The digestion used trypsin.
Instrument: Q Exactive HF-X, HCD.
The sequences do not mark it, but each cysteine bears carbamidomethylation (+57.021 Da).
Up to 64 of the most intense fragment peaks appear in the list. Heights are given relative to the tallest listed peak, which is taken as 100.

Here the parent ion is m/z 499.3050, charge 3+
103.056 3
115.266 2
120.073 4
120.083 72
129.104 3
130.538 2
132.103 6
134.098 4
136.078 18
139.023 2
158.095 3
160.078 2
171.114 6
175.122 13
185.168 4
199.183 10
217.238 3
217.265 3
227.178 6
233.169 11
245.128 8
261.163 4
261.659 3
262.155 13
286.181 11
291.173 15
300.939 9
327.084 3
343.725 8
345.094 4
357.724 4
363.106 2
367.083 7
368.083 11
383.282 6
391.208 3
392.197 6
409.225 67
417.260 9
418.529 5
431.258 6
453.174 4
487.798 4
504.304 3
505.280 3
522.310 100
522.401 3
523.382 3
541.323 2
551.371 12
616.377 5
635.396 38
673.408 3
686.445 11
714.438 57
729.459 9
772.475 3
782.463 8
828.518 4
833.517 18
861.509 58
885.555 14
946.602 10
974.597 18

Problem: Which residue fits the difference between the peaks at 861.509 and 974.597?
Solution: Gap of 113.088 observed, consistent with residue mass 113.084 for leucine or isoleucine (L/I).

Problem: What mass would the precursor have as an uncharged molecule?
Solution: With 1.00728 as the proton mass, (m/z − 1.00728) × 3 = 1494.893 Da.

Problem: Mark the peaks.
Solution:
- 175.122: y1 +R
- 262.155: y2 +S
- 409.225: y3 +F
- 522.310: y4 +L
- 261.659: y4^2+
- 635.396: y5 +I
- 782.463: y6 +F
- 227.178: b2 +LL
- 383.282: b3 +R
- 551.371: b5 +PA
- 714.438: b6 +Y
- 357.724: b6^2+
- 861.509: b7 +F
- 431.258: b7^2+
- 974.597: b8 +I
- 487.798: b8^2+
- 158.095: y1-17
- 245.128: y2-17
- 392.197: y3-17
- 504.304: y4-18
- 505.280: y4-17
- 199.183: a2
- 523.382: a5
- 686.445: a6
- 833.517: a7
- 946.602: a8
- 233.169: internal FI-28
- 261.163: internal FI
- 120.083: imm F
- 136.078: imm Y

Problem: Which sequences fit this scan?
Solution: LLRPAYFILFSR
Certainty: 99%

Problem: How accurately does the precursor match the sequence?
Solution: The error is +14.7 ppm, given a calculated m/z of 499.2976.